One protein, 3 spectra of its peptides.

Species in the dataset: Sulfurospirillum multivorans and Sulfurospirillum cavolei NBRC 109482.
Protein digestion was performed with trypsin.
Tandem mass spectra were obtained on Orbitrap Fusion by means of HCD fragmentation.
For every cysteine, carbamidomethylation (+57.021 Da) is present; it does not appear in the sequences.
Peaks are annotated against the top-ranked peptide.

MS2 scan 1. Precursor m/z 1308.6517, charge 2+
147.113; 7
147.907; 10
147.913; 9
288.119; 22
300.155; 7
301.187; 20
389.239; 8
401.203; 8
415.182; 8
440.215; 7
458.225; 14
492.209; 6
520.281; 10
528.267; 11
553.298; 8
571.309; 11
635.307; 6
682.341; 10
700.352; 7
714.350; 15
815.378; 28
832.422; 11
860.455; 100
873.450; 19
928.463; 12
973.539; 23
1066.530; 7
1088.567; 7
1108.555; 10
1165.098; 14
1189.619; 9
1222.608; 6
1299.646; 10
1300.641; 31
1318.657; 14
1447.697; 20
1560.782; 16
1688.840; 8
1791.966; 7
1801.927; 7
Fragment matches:
- y1, 147.11
- y3, 389.24
- y4, 520.28
- y5, 635.31
- y7, 860.46
- y8, 973.54
- y9, 1088.57
- y10, 1189.62
- y11, 1318.66
- y12, 1447.70
- y13, 1560.78
- y14, 1688.84
- y15, 1801.93
- y19++, 1108.56
- y20++, 1165.10
- y21++, 1222.61
- b3, 288.12
- b4, 401.20
- b5, 458.23
- b6, 571.31
- b7, 700.35
- b8, 815.38
- b9, 928.46
- y11-H2O, 1300.64
- b5-H2O, 440.22
- b6-H2O, 553.30
- b7-H2O, 682.34
- p-H2O++, 1299.65
- internal ADI, 300.16
- internal GLED, 415.18
- internal PKDMLE, 714.35
Candidate peptides:
1. TADIGLEDIQLEETDIPKDMLEK (almost certain, 99%)

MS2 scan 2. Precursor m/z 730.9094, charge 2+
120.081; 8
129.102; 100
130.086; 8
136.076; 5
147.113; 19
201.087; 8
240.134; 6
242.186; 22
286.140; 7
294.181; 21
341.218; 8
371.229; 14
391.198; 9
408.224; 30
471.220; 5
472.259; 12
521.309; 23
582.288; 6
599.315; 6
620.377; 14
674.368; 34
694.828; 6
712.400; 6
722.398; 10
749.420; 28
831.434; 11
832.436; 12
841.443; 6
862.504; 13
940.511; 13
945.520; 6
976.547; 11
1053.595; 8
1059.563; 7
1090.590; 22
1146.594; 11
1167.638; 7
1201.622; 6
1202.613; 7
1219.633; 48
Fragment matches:
- y1, 147.11
- y2, 294.18
- y3, 408.22
- y4, 521.31
- y5, 620.38
- y6, 749.42
- y7, 862.50
- y8, 976.55
- y9, 1090.59
- y10, 1219.63
- y11++, 674.37
- b2, 242.19
- b3, 371.23
- b5, 599.32
- b6, 712.40
- b7, 841.44
- b8, 940.51
- b9, 1053.60
- b10, 1167.64
- y1-H2O, 129.10
- y1-NH3, 130.09
- y3-NH3, 391.20
- y10-H2O, 1201.62
- y10-NH3, 1202.61
- b5-NH3, 582.29
- p-NH3++, 722.40
- internal ENNI, 471.22
- Imm-F, 120.08
Candidate peptides:
1. LKENNIEVINFK (almost certain, 99%)

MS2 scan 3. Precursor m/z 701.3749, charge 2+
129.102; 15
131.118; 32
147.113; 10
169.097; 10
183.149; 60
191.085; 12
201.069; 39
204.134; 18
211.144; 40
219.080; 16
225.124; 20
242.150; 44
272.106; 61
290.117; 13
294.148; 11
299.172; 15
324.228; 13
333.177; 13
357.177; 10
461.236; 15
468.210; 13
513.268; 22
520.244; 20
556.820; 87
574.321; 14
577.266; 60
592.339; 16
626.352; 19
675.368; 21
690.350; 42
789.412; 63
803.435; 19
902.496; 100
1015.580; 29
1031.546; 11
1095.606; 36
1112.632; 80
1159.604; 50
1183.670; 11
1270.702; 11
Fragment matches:
- y1, 147.11
- y2, 204.13
- y3, 333.18
- y4, 461.24
- y5, 574.32
- y6, 675.37
- y7, 789.41
- y8, 902.50
- y9, 1015.58
- y10, 1112.63
- y10++, 556.82
- y11, 1183.67
- y11++, 592.34
- y12, 1270.70
- b2, 219.08
- b3, 290.12
- y1-H2O, 129.10
- y10-NH3, 1095.61
- b2-H2O, 201.07
- b3-H2O, 272.11
- a2, 191.09
- internal AP, 169.10
- internal PI-CO, 183.15
- internal PI, 211.14
- internal LQ, 242.15
- internal PIL, 324.23
Candidate peptides:
1. MSAPILNTLQEGK (almost certain, 99%)

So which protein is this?
ATPase AAA-type core domain-containing protein (SMUL_0965, A0AA86AMC2, Sulfurospirillum multivorans).

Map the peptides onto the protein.
TADIGLEDIQLEETDIPKDMLEK (229-251), LKENNIEVINFK (258-269), MSAPILNTLQEGK (308-320).

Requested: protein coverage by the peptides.
Sequence coverage: 48/423 residues, 11%.